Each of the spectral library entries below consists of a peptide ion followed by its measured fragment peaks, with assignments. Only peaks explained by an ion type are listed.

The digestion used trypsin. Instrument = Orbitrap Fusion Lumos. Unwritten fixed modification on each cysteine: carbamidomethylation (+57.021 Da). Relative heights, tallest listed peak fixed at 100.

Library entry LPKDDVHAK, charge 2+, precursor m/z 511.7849
[110.071,10] immonium H
[129.102,58] y1-H2O
[147.112,8] y1
[183.149,10] a2
[209.103,5] int(HA)
[211.144,8] b2
[218.150,11] y2
[226.156,9] int(PK)
[355.209,6] y3
[398.203,6] y7-NH3(2+)
[403.210,4] b7(2+)
[406.716,16] y7(2+)
[446.242,10] y8-H2O(2+)
[454.278,10] y4
[455.243,100] y8(2+)
[569.297,7] b5
[666.325,5] y6-H2O
[684.330,29] y6
[692.335,4] int(PKDDVH)
[812.427,29] y7
[909.477,18] y8
Confidence: secure